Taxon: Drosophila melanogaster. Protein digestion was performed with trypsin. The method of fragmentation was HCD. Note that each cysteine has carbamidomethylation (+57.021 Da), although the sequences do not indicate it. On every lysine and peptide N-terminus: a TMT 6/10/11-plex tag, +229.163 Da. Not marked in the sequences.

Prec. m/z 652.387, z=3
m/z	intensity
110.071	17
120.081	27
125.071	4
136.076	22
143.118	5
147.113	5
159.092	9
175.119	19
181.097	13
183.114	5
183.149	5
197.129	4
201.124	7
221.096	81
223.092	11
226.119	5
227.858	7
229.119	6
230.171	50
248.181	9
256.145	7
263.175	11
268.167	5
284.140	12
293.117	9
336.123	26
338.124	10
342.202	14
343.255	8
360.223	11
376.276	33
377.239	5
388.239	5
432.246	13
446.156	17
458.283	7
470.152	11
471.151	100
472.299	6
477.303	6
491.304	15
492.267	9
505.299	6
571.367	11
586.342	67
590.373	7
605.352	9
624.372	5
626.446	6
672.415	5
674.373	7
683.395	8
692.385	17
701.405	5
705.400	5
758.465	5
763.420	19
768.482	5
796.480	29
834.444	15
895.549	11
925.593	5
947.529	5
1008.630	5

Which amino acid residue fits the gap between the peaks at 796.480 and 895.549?
The distance between the peaks is 99.069, which fits the residue mass of valine (V), 99.068.

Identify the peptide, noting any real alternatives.
IENPLVLIDEVDK
Posterior probability: 0.99

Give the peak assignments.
[(230.171, "whole tag"), (342.202, "LID internal"), (343.255, "b1"), (376.276, "y1"), (472.299, "b2"), (491.304, "y2"), (586.342, "b3"), (590.373, "y3"), (683.395, "b4"), (701.405, "y4-H2O"), (768.482, "a5"), (796.480, "b5"), (834.444, "y5"), (895.549, "b6"), (947.529, "y6"), (1008.630, "b7")]

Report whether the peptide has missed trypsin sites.
No missed cleavages.

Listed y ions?
y1, y2, y3, y5 and y6.